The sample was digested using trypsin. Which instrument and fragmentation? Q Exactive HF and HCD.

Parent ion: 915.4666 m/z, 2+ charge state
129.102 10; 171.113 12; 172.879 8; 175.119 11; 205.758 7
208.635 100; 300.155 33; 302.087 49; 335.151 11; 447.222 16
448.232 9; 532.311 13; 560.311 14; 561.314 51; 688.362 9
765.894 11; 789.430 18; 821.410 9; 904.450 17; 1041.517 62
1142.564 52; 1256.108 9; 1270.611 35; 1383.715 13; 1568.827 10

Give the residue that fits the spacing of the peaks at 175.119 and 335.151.
The gap amounts to 160.032; the matching residue is cysteine (C) with carbamidomethylation at residue mass 160.031.

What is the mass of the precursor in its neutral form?
1828.919 Da. Working: subtract the proton mass 1.00728 from the m/z, then multiply by 2.

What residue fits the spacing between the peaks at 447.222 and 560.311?
For a gap of 113.089, the match is leucine or isoleucine (L/I), with residue mass 113.084.

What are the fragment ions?
175.119 y1
335.151 y2
448.232 y3
561.314 y4
904.450 y7
1142.564 y9
1270.611 y10
1383.715 y11
765.894 y12²⁺
171.113 b2
300.155 b3
447.222 b4
560.311 b5
688.362 b6
789.430 b7
1041.517 b9
821.410 y13-H2O²⁺
532.311 a5

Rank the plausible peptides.
VAEFLQTHDLDLIC[Carbamidomethyl]R - 99%

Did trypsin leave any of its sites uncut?
None were missed.

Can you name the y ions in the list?
y1, y2, y3, y4, y7, y9, y10, y11 and y12.

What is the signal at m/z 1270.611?
Ion: y10. m/z: 1270.611. Corresponds to the last 10 residues (QTHDLDLICR), charge 1+.